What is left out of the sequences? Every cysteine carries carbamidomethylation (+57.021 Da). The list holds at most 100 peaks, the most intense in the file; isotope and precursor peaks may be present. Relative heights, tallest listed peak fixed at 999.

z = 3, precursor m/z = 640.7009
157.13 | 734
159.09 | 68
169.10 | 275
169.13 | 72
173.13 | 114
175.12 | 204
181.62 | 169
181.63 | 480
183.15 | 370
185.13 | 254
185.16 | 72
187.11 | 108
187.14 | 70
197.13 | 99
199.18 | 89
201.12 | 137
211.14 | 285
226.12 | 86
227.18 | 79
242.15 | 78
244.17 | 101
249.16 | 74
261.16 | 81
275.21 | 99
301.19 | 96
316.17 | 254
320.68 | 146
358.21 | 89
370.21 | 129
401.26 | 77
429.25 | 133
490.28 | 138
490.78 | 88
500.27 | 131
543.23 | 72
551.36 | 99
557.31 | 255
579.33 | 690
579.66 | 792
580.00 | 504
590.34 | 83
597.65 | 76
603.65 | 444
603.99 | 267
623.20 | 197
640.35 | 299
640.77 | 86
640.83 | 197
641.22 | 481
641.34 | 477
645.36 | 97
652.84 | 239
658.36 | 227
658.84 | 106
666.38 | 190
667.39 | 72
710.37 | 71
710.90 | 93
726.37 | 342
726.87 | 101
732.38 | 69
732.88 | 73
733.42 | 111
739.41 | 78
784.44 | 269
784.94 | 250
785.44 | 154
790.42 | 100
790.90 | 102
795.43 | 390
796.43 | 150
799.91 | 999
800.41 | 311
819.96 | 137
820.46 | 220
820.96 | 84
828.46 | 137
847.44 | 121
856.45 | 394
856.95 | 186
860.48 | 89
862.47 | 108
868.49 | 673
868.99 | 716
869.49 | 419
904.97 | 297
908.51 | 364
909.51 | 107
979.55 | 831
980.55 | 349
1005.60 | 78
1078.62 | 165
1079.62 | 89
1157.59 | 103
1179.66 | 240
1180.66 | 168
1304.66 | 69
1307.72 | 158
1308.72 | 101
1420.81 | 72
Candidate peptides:
1) ALPAFLQTVALEDYLKK (prob. 0.99)
Mods: none
Calculated mass: 1919.0768 Da
Explained intensity: 51%
Backbone bonds with an ion: 13 of 16
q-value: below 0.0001
Taxon: Cricetulus griseus
Measured neutral mass: 1919.081 Da
Stretches of unproven order: A1-L2, Y14-L15
Fragment matches: y8 979.55; y15^3+ iso1 579.66; a2 157.13; y15^2+ iso1 868.99; y15^3+ 579.33; y15^2+ 868.49; y15^3+ iso2 580.00; y15^2+ iso2 869.49; y6 795.43; y7 908.51; y8 iso1 980.55; y13^2+ 784.44; internal PAFLQ 557.31; b2 185.13; internal PAF 316.17; y13^2+ iso1 784.94; y10 1179.66; internal PAFLQT 658.36; y14^2+ iso1 820.46; y5 666.38; y10 iso1 1180.66; y9 1078.62; y11 1307.72; y13^2+ iso2 785.44; y6 iso1 796.43; y8^2+ 490.28; y14^2+ 819.96; internal LPAF 429.25; y7 iso1 909.51; y11 iso1 1308.72; y4 551.36; y2 275.21; y11-H2O^2+ 645.36; y12^2+ 710.90; y9 iso1 1079.62; y8^2+ iso1 490.78; y14^2+ iso2 820.96; y10^2+ 590.34; y5 iso1 667.39; y12 1420.81

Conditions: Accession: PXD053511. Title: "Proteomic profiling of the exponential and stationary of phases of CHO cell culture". In terms of species, the sample is from Cricetulus griseus. Sample conditions: strain: CHO-K1GS (non-antibody producing); material: cell pellet; medium: CD FortiCHO with 4 mM L-glutamine; treatment: cycloheximide before harvest; dose: 100 µg/ml for 5 min; time: 96 h (exponential phase). Proteins were cut into peptides with trypsin. Instrument: Orbitrap Eclipse; fragmentation: HCD.